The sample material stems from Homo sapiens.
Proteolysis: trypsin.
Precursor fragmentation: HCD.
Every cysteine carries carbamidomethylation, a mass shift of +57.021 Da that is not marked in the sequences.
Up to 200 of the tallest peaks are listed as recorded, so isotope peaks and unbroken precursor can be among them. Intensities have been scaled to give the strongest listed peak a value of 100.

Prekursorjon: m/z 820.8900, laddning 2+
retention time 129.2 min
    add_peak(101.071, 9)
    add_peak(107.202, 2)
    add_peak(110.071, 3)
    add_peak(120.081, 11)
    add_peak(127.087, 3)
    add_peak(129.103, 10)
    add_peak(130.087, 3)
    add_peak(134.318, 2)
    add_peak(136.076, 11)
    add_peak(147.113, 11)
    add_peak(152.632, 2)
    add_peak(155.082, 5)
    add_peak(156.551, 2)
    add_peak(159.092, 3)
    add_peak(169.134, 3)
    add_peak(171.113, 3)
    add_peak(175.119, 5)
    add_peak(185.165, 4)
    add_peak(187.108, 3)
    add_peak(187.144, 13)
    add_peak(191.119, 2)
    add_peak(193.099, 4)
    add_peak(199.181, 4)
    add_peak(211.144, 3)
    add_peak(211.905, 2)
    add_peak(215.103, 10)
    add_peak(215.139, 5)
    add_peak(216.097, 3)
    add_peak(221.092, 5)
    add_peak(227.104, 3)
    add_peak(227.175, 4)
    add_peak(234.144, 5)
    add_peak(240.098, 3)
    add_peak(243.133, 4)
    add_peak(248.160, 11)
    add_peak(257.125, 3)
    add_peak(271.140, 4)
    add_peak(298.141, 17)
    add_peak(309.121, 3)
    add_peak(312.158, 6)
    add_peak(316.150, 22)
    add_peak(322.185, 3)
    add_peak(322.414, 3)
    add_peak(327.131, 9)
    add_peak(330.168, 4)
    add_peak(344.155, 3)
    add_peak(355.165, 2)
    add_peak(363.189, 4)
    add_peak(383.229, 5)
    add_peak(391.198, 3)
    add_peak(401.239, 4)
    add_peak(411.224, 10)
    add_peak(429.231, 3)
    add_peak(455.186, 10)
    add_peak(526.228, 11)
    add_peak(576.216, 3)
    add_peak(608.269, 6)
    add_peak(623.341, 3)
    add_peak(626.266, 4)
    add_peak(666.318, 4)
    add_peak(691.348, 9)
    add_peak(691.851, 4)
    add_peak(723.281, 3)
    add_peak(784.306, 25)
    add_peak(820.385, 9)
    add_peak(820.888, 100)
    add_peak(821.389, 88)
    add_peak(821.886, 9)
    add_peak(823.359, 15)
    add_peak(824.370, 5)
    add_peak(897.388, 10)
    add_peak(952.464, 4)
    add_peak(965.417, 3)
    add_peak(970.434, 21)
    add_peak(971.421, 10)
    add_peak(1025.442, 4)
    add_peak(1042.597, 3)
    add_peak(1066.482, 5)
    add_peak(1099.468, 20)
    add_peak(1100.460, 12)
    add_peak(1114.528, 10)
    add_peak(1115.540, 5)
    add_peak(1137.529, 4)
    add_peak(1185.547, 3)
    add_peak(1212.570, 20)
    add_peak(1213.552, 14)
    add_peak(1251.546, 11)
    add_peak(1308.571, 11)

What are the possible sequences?
VDTILEFSQNMN[+0.9840]TK
Conf.: probable

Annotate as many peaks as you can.
316.150	b3+
970.434	y8+
1099.468	y9+
1212.570	y10+
298.141	b3-H2O+
823.359	y7+
248.160	y2+
147.113	y1+
120.081	imm(F)
215.103	b2+
411.224	b4-H2O+
129.103	y1-H2O+
101.071	imm(Q)
608.269	y5+
824.370	y7+ M+1
363.189	y3+
330.168	int. DTI
401.239	a4+
429.231	b4+
130.087	y1-NH3+
187.108	a2+